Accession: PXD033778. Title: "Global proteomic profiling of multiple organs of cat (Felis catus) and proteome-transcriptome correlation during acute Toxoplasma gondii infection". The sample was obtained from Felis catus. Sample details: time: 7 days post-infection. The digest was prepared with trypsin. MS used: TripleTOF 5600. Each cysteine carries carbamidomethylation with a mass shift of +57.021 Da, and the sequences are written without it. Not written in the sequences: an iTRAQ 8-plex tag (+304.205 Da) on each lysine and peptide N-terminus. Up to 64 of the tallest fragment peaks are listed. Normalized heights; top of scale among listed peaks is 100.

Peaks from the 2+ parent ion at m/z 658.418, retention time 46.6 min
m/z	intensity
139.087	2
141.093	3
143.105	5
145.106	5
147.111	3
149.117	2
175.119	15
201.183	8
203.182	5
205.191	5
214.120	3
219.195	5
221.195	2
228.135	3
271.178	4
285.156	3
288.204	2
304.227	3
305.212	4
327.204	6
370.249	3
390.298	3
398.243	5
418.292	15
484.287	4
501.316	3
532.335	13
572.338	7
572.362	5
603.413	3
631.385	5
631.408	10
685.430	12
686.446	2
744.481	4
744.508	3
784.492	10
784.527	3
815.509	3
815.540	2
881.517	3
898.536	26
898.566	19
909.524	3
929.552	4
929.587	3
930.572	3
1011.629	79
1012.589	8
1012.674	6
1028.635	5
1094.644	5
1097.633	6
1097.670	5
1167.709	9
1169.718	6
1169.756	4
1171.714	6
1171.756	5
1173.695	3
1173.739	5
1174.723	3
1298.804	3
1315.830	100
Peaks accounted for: y1 at 175.119; y2 at 288.204; y4 at 501.316; y5 at 572.362; y6 at 685.430; y7 at 784.492; y8 at 898.536; b1 at 418.292; b2 at 532.335; b3 at 631.408; b4 at 744.481; b5 at 815.540; b6 at 929.587; b7 at 1028.635; y2-NH3 at 271.178; y3-NH3 at 370.249; y4-NH3 at 484.287; y8-NH3 at 881.517; b7-NH3 at 1011.629; a1 at 390.298; a3 at 603.413; precursor at 1315.830; int NV at 214.120; int ANV at 285.156; int NVL at 327.204; tag ion at 305.212
Best candidate: LNVLANVIR
ID confidence: 99%
Formula: C52[13C]7H106N17[15N]O15
Monoisotopic mass: 1314.8290 Da
Intensity explained: 66%
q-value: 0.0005